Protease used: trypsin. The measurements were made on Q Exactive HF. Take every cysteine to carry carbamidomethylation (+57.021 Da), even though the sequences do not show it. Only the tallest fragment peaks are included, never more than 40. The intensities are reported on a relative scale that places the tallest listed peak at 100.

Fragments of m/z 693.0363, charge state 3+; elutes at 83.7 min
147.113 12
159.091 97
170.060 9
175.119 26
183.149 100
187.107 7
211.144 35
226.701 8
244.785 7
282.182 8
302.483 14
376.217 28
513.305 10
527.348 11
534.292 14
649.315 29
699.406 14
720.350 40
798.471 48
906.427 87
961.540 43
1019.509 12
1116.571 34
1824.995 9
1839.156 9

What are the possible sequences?
* DGVKLSVVYPIWADSATQK | high

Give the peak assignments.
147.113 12 y1
159.091 97 imm(W)
170.060 9 unknown
175.119 26 unknown
183.149 100 int PI-CO
187.107 7 int SV
211.144 35 int PI
226.701 8 unknown
244.785 7 unknown
282.182 8 unknown
302.483 14 unknown
376.217 28 y3
513.305 10 b5
527.348 11 unknown
534.292 14 y5
649.315 29 y6
699.406 14 b7
720.350 40 y7
798.471 48 b8
906.427 87 y8
961.540 43 b9
1019.509 12 y9
1116.571 34 y10
1824.995 9 unknown
1839.156 9 unknown

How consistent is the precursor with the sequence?
Theoretical m/z 693.0370; mass error -1.0 ppm.